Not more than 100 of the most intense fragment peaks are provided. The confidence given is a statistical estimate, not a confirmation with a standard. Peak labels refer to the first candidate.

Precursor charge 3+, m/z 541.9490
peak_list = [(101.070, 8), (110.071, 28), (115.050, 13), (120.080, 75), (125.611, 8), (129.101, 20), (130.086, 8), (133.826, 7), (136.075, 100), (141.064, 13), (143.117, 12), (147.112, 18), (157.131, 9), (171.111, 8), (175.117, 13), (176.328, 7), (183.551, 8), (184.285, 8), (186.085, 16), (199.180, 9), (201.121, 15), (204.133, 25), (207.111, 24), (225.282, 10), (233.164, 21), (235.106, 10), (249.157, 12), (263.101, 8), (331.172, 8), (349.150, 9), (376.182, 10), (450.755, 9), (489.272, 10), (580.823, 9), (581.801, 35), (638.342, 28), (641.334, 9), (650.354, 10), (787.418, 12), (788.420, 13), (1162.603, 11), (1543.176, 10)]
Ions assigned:
| m/z | ion |
|---|---|
| 110.071 | imm(H) |
| 115.050 | b2 |
| 120.080 | imm(F) |
| 129.101 | y1-18 |
| 130.086 | y1-17 |
| 136.075 | imm(Y) |
| 143.117 | IG-28 internal |
| 147.112 | y1 |
| 171.111 | IG internal |
| 186.085 | b3 |
| 204.133 | y2 |
| 207.111 | AY-28 internal |
| 235.106 | AY internal |
| 263.101 | FD internal |
| 349.150 | b4 |
| 376.182 | LFD internal |
| 450.755 | y7^2 |
| 581.801 | y9^2 |
| 638.342 | y10^2 |
| 650.354 | y5 |
| 787.418 | y6 |
| 1162.603 | y9 |
Top candidate: GGAYLFDIHFWIGK, 99%
Calculated monoisotopic mass: 1622.8245 Da | Share of listed intensity explained: 70% | Backbone bonds with an ion: 9 of 13 | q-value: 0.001 | Order not shown by the fragments: F6-D7, F10-I12

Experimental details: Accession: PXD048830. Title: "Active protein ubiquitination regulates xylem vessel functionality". Taxon: Arabidopsis thaliana. Conditions of this sample: material: seedling; treatment: dexamethasone (DEX); dose: 10 uM; time: 6 h; medium: Murashige and Skoog medium; extract: ubiquitin remnant (K-ε-GG) peptide immunoprecipitation. Digestion: trypsin. Run on Q Exactive Plus, fragmented with HCD.